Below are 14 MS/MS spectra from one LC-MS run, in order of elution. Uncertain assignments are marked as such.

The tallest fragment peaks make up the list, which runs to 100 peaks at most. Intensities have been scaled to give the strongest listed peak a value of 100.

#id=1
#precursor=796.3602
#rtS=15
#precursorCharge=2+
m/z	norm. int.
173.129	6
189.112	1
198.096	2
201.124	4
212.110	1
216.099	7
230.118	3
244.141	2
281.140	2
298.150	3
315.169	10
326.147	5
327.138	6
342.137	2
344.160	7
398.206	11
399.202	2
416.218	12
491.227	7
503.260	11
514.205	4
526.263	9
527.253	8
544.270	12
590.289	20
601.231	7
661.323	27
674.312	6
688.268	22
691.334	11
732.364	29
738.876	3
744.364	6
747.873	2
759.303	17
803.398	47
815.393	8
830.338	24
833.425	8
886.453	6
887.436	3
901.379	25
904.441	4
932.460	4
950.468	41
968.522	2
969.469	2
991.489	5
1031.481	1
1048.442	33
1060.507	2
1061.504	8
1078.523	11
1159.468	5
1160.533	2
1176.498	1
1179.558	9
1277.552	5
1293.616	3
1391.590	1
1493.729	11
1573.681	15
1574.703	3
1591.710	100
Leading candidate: SLNTQFAAASS[Phospho]TASR
Match probability: 75%
Alternative assignments: SLNTQFAAASST[Phospho]ASR, probability 20%
Localization is not certain.
Observed mass: 1590.706 Da
Peaks accounted for for the leading candidate:
173.129: a2
201.124: b2
216.099: internal NT
244.141: y2-H2O
315.169: b3
398.206: b4-H2O
416.218: b4
491.227: internal NTQF
503.260: y5-H3PO4
526.263: b5-H2O
527.253: b5-NH3
544.270: b5
590.289: y6-H3PO4
601.231: y5
661.323: y7-H3PO4
674.312: b6-NH3
688.268: y6
691.334: b6
732.364: y8-H3PO4
744.364: b7-H2O
759.303: y7
803.398: y9-H3PO4
815.393: b8-H2O
830.338: y8
833.425: b8
886.453: b9-H2O
887.436: b9-NH3
901.379: y9
904.441: b9
950.468: y10-H3PO4
991.489: b10
1048.442: y10
1060.507: b11-H3PO4
1078.523: y11-H3PO4
1159.468: y11-NH3
1176.498: y11
1179.558: y12-H3PO4
1277.552: y12
1293.616: y13-H3PO4
1391.590: y13
1591.710: prec

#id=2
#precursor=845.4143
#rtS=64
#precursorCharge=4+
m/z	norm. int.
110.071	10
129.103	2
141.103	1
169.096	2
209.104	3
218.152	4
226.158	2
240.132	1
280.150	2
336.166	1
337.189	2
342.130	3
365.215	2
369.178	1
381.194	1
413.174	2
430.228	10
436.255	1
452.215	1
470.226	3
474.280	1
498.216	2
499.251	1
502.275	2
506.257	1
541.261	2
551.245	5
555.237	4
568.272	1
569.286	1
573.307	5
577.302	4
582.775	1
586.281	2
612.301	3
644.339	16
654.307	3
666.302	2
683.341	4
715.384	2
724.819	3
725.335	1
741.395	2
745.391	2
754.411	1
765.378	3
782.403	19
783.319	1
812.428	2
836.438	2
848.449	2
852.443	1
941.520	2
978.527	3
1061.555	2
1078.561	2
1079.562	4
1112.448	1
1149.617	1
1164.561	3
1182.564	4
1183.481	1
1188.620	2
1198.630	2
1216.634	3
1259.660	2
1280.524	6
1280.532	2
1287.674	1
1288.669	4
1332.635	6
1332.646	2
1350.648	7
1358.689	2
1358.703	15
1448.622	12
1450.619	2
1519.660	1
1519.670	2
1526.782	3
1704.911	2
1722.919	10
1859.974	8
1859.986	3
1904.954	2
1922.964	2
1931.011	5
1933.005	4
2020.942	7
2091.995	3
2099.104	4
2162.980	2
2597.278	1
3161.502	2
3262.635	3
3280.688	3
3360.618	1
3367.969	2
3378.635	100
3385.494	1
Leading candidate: KPEDAAAVPVTHAAPAPVHAPAPAAEEVSS[Phospho]PDAK
Match probability: 90%
Alternative assignments: KPEDAAAVPVTHAAPAPVHAPAPAAEEVS[Phospho]SPDAK, probability 5%
Localization is not certain.
PTMs: phosphorylation on S30
Theoretical neutral mass: 3377.6293 Da
Observed mass: 3377.628 Da
Order not fixed by the main ion series: K1-P2, E3-D4, P9-V10, P15-A16, P21-A22, A25-E27, V28-S30, P31-D32, A33-K34
Peaks accounted for for the leading candidate:
110.071: imm(H)
129.103: y1-H2O
169.096: b3-H2O++
209.104: internal HA
218.152: y2
226.158: b2
240.132: internal AAP
337.189: b3-H2O
342.130: internal PED
365.215: internal PAPV
369.178: internal PAAE
430.228: y4
452.215: b4-H2O
470.226: b4
498.216: internal PAAEE
499.251: y5-H3PO4
502.275: internal PAPVH
541.261: b5
555.237: internal PEDAAA
586.281: y6-H3PO4
612.301: b6
644.339: b13++
666.302: b7-NH3
683.341: b7
724.819: y14++
754.411: a8
765.378: b8-NH3
782.403: b8
783.319: y7
812.428: b17++
978.527: b10
1061.555: b11-H2O
1079.562: b11
1112.448: y10
1182.564: y12-H3PO4
1183.481: y11
1198.630: b12-H2O
1216.634: b12
1280.532: y12
1287.674: b13
1350.648: y14-H3PO4
1358.703: b14
1448.622: y14
1519.670: y15
1526.782: b16
1704.911: b18-H2O
1722.919: b18
1859.974: b19
1922.964: y20-H3PO4
1931.011: b20
2020.942: y20
2091.995: y21
2099.104: b22
2162.980: y22
2597.278: y26
3161.502: b32
3378.635: prec

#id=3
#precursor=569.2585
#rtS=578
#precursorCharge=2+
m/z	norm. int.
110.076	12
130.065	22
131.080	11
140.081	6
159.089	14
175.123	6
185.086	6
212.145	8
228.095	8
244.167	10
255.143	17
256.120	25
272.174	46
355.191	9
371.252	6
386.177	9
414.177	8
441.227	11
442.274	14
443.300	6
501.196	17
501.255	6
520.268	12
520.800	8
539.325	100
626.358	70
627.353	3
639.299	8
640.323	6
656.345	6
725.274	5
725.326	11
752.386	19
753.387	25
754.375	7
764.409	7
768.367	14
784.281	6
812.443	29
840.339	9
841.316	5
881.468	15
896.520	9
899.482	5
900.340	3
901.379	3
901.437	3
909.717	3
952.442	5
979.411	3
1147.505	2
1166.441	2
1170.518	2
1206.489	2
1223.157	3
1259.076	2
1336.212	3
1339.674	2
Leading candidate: SAS[Phospho]WSPAVPR
Match probability: 65%
Alternative assignments: S[Phospho]ASWSPAVPR, probability 35%
Localization is not certain.
Observed mass: 1136.502 Da
Peaks accounted for for the leading candidate:
131.080: a2
159.089: imm(W)
228.095: b3-H3PO4
255.143: y2-NH3
272.174: y2
414.177: b4-H3PO4
441.227: y8-H3PO4++
442.274: y4
501.196: b5-H3PO4
520.268: prec-H3PO4++
539.325: y5
626.358: y6
768.367: b8-H3PO4
812.443: y7
881.468: y8-H3PO4

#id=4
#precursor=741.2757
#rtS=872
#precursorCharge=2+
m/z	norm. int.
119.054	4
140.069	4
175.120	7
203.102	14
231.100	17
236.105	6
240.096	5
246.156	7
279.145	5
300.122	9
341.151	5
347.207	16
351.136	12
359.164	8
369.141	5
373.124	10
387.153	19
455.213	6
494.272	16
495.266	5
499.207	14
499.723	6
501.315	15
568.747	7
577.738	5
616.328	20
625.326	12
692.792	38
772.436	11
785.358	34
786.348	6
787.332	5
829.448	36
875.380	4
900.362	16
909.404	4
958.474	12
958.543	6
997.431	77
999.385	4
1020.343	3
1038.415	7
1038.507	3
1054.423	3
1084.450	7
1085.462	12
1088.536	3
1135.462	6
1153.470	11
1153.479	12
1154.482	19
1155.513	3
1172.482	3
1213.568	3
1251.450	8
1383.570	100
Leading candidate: TES[Phospho]SPDC[Carbamidomethyl]MFTAR
Match probability: 98%
Alternative assignments: n/a
PTMs: phosphorylation on S3 and carbamidomethylation on C7
Theoretical neutral mass: 1480.5364 Da
Observed mass: 1480.537 Da
Order not fixed by the main ion series: T1-E2, C7-M8
Peaks accounted for:
175.120: y1
203.102: a2
231.100: b2
246.156: y2
300.122: b3-H3PO4
347.207: y3
387.153: b4-H3PO4
494.272: y4
499.207: y8++
785.358: y6
900.362: y7
997.431: y8
1084.450: y9
1153.479: y10-H3PO4
1251.450: y10

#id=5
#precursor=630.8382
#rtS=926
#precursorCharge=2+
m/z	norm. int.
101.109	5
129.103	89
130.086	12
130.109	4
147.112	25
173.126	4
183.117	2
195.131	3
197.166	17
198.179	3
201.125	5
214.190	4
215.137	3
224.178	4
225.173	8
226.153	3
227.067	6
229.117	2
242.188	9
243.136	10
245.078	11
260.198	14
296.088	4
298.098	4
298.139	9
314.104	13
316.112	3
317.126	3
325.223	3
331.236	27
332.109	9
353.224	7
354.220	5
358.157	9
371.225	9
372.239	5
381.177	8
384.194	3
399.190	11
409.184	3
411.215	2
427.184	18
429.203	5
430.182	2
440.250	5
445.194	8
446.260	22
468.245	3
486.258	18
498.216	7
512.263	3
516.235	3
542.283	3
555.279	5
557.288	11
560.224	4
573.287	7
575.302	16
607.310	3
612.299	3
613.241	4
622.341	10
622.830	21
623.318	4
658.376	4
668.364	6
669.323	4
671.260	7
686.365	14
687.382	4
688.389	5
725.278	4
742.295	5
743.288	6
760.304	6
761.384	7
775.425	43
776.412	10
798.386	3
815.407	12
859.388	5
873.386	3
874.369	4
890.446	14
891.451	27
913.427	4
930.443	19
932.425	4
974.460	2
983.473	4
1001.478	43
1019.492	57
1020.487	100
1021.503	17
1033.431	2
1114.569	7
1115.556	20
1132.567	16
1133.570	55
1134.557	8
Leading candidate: KIEDSIEDAIK
Match probability: 99%
Alternative assignments: n/a
PTMs: none
Theoretical neutral mass: 1259.6609 Da
Observed mass: 1259.662 Da
Order not fixed by the main ion series: none
Peaks accounted for:
101.109: a1
129.103: y1-H2O
130.086: y1-NH3
147.112: y1
201.125: internal SI
214.190: a2
224.178: b2-H2O
227.067: internal ED-H2O
242.188: b2
245.078: internal ED
260.198: y2
316.112: internal EDA
331.236: y3
332.109: internal EDS
353.224: b3-H2O
371.225: b3
445.194: internal IEDS
446.260: y4
468.245: b4-H2O
486.258: b4
555.279: b5-H2O
557.288: y5-H2O
573.287: b5
575.302: y5
658.376: a6
668.364: b6-H2O
686.365: b6
688.389: y6
775.425: y7
798.386: b7-NH3
815.407: b7
890.446: y8
913.427: b8-NH3
930.443: b8
983.473: b9-H2O
1001.478: b9
1019.492: y9
1114.569: b10
1115.556: y10-NH3
1132.567: y10

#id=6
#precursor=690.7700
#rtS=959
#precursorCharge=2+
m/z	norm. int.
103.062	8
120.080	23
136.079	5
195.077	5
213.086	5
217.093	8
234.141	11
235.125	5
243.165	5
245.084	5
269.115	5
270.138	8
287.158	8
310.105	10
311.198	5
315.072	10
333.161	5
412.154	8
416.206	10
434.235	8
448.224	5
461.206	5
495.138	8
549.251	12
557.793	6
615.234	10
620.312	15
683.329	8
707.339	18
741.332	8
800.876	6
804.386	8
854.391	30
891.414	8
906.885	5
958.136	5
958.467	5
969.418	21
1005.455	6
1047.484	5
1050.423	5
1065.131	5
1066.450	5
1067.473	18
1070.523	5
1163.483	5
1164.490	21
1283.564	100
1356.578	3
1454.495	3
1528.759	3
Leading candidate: FS[Phospho]PDFSADEASK
Match probability: 90%
Alternative assignments: n/a
PTMs: phosphorylation on S2
Theoretical neutral mass: 1379.5282 Da
Observed mass: 1379.525 Da
Order not fixed by the main ion series: F1-S2, F5-A7, D8-A10, S11-K12
Peaks accounted for:
120.080: imm(F)
217.093: b2-H3PO4
234.141: y2
315.072: b2
549.251: y5
854.391: y8
969.418: y9
1066.450: y10

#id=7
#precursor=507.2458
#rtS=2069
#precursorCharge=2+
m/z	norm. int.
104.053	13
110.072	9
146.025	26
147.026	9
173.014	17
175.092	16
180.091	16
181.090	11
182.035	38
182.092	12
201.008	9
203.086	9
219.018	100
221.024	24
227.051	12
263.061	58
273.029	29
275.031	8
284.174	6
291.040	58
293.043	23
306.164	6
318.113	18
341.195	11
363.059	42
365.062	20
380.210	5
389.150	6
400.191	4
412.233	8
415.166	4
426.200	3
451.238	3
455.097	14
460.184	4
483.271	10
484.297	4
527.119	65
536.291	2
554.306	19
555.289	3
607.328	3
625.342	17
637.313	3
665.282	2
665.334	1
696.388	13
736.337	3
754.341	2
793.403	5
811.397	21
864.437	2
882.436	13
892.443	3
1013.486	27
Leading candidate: MADAAAAAGHK
Match probability: 99%
Alternative assignments: n/a
PTMs: none
Theoretical neutral mass: 1012.4760 Da
Observed mass: 1012.477 Da
Order not fixed by the main ion series: H10-K11
Peaks accounted for:
104.053: imm(M)
110.072: imm(H)
175.092: a2
203.086: b2
284.174: y2
318.113: b3
341.195: y3
389.150: b4
412.233: y4
460.184: b5
483.271: y5
554.306: y6
625.342: y7
696.388: y8
793.403: y9-H2O
811.397: y9
864.437: y10-H2O
882.436: y10
1013.486: prec

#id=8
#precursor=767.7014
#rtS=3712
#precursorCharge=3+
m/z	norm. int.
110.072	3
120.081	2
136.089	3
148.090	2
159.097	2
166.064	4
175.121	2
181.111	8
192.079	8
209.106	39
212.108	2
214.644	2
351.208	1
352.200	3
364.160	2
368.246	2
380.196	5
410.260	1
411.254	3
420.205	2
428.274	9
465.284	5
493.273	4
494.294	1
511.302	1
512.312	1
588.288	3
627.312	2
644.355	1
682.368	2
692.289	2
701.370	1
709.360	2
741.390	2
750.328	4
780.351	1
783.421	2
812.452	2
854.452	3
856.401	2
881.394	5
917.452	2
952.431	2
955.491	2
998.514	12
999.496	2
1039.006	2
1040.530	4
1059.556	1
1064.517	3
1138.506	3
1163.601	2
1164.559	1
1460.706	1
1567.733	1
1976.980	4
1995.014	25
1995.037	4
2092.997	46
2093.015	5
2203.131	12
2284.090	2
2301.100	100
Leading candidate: AHPGGPALSEFVWATGNT[Phospho]PRR
Match probability: 99%
Alternative assignments: n/a
PTMs: phosphorylation on T18
Theoretical neutral mass: 2300.0852 Da
Observed mass: 2300.082 Da
Order not fixed by the main ion series: A1-H2, P3-G5, P6-A7, S9-E10, G16-T18, P19-R20
Peaks accounted for:
110.072: imm(H)
120.081: imm(F)
175.121: y1
181.111: a2
209.106: b2
214.644: y3++
380.196: internal PGGPA
410.260: y3-H2O
411.254: y3-NH3
420.205: b5
428.274: y3
493.273: internal PGGPAL
511.302: y4-H3PO4
588.288: b7
682.368: y6-H3PO4
701.370: b8
780.351: y6
783.421: y7-H3PO4
854.452: y8-H3PO4
881.394: y7
917.452: b10
952.431: y8
1040.530: y9-H3PO4
1064.517: b11
1138.506: y9
1163.601: b12
1995.014: y19-H3PO4
2092.997: y19
2301.100: prec

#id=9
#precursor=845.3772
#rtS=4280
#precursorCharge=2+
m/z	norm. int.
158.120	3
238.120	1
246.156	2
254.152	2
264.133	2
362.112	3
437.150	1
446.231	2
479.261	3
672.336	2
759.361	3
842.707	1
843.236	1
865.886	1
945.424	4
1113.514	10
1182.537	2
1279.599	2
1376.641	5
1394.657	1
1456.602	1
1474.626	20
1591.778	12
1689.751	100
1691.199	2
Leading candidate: SKPPS[Phospho]PAGESPEAEAR
Match probability: 99%
Alternative assignments: n/a
PTMs: phosphorylation on S5
Theoretical neutral mass: 1688.7407 Da
Observed mass: 1688.740 Da
Order not fixed by the main ion series: S1-K2, P3-S5, P6-A7, G8-E9, P11-E12, A13-E14, A15-R16
Peaks accounted for:
246.156: y2
362.112: internal PPS[Phospho]
446.231: y4
479.261: b5-H3PO4
672.336: y6
759.361: y7
945.424: y9
1113.514: y11
1182.537: y12-H3PO4
1279.599: y13-H3PO4
1376.641: y14-H3PO4
1456.602: y14-H2O
1474.626: y14
1689.751: prec

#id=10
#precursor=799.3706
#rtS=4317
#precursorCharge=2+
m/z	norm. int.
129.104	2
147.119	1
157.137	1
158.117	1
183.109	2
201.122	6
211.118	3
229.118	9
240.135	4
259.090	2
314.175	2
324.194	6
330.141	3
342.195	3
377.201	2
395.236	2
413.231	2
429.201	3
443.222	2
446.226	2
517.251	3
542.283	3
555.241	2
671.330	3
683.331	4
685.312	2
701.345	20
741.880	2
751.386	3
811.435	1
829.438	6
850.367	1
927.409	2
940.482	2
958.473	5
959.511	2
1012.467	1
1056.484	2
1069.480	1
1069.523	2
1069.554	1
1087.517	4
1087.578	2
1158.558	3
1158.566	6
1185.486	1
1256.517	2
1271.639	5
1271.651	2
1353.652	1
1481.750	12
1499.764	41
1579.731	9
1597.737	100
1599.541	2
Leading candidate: EVIAEEKPSAS[Phospho]TEK
Match probability: 80%
Alternative assignments: EVIAEEKPS[Phospho]ASTEK, probability 15%
Localization is not certain.
Observed mass: 1596.727 Da
Peaks accounted for for the leading candidate:
201.122: a2
229.118: b2
324.194: b3-H2O
342.195: b3
377.201: y3
395.236: b4-H2O
413.231: b4
446.226: y4-H3PO4
517.251: y5-H3PO4
542.283: b5
671.330: b6
685.312: y12++
701.345: y7-H3PO4
829.438: y8-H3PO4
927.409: y8
958.473: y9-H3PO4
1087.517: y10-H3PO4
1158.566: y11-H3PO4
1185.486: y10
1256.517: y11
1271.651: y12-H3PO4
1353.652: b13-H3PO4

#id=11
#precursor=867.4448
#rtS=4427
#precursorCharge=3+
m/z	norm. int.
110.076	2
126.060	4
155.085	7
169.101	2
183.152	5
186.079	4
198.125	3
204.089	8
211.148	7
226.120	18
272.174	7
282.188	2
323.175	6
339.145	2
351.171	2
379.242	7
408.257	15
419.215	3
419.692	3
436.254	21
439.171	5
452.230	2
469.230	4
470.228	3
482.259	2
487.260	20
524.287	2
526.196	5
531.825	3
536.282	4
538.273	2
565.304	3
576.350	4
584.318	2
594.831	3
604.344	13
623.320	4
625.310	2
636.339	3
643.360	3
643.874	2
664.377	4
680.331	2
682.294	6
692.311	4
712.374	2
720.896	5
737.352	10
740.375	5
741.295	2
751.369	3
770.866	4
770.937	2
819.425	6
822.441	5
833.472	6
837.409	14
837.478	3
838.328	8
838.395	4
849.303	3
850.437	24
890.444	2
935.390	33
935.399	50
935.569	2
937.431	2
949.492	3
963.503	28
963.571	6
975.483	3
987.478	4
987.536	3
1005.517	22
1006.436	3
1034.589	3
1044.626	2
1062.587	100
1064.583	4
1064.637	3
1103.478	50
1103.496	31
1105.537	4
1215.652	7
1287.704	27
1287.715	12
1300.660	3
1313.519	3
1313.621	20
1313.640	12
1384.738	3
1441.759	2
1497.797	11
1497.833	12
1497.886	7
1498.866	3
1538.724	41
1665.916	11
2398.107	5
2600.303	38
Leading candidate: VDALHSGGILVPGAPLPAPPSS[Phospho]PSQR
Match probability: 80%
Alternative assignments: VDALHSGGILVPGAPLPAPPS[Phospho]SPSQR, probability 15%
Localization is not certain.
Observed mass: 2599.313 Da
Peaks accounted for for the leading candidate:
419.215: y8-H3PO4++
436.254: internal PGAPL
470.228: y4-NH3
482.259: b10++
487.260: y4
536.282: b5
623.320: b6
680.331: b7
720.896: y15-H3PO4++
737.352: b8
740.375: y7-H3PO4
741.295: y6
822.441: a9
833.472: b18++
837.409: y8-H3PO4
850.437: b9
935.399: y8
1005.517: y10-H3PO4
1006.436: y9
1034.589: a11
1062.587: b11
1103.496: y10
1215.652: y12-H3PO4
1287.704: b14
1300.660: prec++
1313.621: y12
1384.738: b15
1497.833: b16
1538.724: y15
1665.916: b18
2600.303: prec

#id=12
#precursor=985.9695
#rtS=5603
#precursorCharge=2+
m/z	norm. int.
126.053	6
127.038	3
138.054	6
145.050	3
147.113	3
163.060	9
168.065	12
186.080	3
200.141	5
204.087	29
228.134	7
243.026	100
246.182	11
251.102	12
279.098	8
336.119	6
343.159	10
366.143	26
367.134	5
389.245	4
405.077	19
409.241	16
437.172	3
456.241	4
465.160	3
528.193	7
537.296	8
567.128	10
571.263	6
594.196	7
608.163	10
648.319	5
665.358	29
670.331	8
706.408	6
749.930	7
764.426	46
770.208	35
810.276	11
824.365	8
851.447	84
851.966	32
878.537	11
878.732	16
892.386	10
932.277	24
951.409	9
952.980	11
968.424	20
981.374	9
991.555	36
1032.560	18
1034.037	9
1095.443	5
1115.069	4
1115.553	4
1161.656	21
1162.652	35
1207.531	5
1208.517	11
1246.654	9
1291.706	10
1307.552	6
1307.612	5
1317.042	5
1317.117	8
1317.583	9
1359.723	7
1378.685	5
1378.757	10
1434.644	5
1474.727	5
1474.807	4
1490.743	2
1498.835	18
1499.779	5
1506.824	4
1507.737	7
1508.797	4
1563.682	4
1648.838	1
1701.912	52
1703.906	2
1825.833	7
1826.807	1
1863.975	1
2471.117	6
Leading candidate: DYGEQSEGLNIVQEYVK
Match probability: 90%
Alternative assignments: n/a
PTMs: none
Theoretical neutral mass: 1969.9269 Da
Observed mass: 1969.924 Da
Order not fixed by the main ion series: D1-Y2, Q5-S6, G8-E14
Peaks accounted for:
147.113: y1
246.182: y2
251.102: a2
279.098: b2
336.119: b3
409.241: y3
465.160: b4
1162.652: y10
1291.706: y11

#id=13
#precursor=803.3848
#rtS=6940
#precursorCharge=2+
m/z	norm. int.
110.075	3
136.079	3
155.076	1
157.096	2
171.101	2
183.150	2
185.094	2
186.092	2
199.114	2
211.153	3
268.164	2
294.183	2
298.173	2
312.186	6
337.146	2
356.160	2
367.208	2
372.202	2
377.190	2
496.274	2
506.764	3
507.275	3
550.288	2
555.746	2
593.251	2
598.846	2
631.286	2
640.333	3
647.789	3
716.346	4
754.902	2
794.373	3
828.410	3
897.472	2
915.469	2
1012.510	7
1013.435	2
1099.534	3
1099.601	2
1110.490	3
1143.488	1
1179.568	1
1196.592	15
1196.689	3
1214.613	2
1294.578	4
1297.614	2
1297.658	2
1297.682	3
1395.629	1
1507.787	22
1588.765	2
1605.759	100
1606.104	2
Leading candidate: LPTPSPSLSQQQS[Phospho]R
Match probability: 50%
Alternative assignments: LPTPSPS[Phospho]LSQQQSR, probability 20%; LPTPSPSLS[Phospho]QQQSR, probability 15%
Localization is not certain.
Observed mass: 1604.755 Da
Peaks accounted for for the leading candidate:
183.150: a2
294.183: b3-H2O
298.173: internal PSL
312.186: b3
372.202: y3-H3PO4
496.274: b5
506.764: y9-H3PO4++
555.746: y9++
647.789: y11++
794.373: prec-H2O++
915.469: y8-H3PO4
1012.510: y9-H3PO4
1013.435: y8
1099.534: y10-H3PO4
1110.490: y9
1196.592: y11-H3PO4
1294.578: y11
1297.658: y12-H3PO4
1395.629: y12
1605.759: prec

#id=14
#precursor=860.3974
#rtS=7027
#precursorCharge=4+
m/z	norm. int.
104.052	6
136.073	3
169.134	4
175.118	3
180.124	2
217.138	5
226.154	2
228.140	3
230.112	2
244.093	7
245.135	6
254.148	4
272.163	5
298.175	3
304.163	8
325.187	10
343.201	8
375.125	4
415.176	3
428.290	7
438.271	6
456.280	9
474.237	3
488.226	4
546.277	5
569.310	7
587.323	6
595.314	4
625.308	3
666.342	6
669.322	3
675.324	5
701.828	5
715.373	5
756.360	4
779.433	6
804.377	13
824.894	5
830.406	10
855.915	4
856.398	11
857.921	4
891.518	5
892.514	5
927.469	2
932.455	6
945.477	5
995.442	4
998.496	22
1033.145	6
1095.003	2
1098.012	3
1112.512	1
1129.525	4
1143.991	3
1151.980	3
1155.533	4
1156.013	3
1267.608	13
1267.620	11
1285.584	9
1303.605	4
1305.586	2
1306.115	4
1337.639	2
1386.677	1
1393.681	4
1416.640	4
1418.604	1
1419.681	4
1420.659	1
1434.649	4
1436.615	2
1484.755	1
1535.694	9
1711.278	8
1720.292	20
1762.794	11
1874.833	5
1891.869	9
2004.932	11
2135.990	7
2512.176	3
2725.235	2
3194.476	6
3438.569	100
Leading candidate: LGTALMQDPAMSSMLENLT[Phospho]SPTHKEELEER
Match probability: 60%
Alternative assignments: LGTALMQDPAMSSMLENLTS[Phospho]PTHKEELEER, probability 35%
Localization is not certain.
Observed mass: 3437.560 Da
Peaks accounted for for the leading candidate:
104.052: imm(M)
175.118: y1
230.112: internal GTA
244.093: internal QD
254.148: b3-H2O
272.163: b3
304.163: y2
325.187: b4-H2O
343.201: b4
428.290: a5
438.271: b5-H2O
456.280: b5
546.277: y4
569.310: b6-H2O
587.323: b6
625.308: y10-H2O++
669.322: y11-NH3++
675.324: y5
715.373: b7
804.377: y6
824.894: y13++
830.406: b8
927.469: b9
932.455: y7
998.496: b10
1112.512: b11-NH3
1129.525: b11
1155.533: y19++
1267.620: y10
1285.584: b13-H2O
1303.605: b13
1337.639: y11-NH3
1416.640: b14-H2O
1434.649: b14
1535.694: y12
1762.794: y14
1874.833: y15-NH3
1891.869: y15
2004.932: y16
2135.990: y17
3438.569: prec

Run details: Sample details: organism: Hordeum vulgare; material: seed embryo; extract: phosphopeptide enrichment (HAMMOC). The protease here was trypsin. For these measurements the instrument was TripleTOF 5600.